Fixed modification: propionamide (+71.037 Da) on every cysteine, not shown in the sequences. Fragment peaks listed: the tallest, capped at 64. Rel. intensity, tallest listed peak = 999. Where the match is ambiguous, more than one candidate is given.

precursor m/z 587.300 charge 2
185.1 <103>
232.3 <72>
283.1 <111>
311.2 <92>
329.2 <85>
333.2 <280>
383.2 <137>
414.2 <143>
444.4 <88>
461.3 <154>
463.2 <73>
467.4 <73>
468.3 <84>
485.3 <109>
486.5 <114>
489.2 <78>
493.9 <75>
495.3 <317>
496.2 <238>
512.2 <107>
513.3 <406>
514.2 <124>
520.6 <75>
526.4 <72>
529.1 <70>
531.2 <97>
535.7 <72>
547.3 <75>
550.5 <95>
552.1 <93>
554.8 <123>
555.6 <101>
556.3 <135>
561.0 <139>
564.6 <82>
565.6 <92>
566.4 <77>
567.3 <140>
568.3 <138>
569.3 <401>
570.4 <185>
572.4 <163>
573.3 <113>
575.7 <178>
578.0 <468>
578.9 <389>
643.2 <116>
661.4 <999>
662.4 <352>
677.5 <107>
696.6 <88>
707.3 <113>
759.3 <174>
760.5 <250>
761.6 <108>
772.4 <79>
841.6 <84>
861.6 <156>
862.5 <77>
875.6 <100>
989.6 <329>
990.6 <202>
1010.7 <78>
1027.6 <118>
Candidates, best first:
  LANDVAEQWK (prob. 99%)
Modifications: none | Bonds covered: 7 of 9 | Observed mass: 1172.585 Da | Specificity: one end was not made by the enzyme
Ions assigned: [(333.2, "y2"), (461.3, "y3"), (661.4, "y5"), (760.5, "y6"), (875.6, "y7"), (989.6, "y8"), (185.1, "b2"), (414.2, "b4"), (513.3, "b5"), (841.6, "b8"), (1027.6, "b9"), (567.3, "b6-NH3"), (485.3, "a5"), (556.3, "a6"), (495.3, "y8++ or b5-H2O"), (578.0, "precursor-H2O++"), (514.2, "b5 isotope"), (662.4, "y5 isotope"), (761.6, "y6 isotope"), (990.6, "y8 isotope")]

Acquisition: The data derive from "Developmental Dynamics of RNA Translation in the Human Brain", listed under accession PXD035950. The sample analysed here came from Homo sapiens. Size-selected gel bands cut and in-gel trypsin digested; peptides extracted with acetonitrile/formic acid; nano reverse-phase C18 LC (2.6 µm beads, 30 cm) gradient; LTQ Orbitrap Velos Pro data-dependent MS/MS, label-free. Recorded for this sample: material: neurons. The protein sample was treated with trypsin for digestion. Instrument: LTQ Orbitrap Velos; fragmentation: CID. Fragment masses are of low resolution, good to about 0.5 m/z.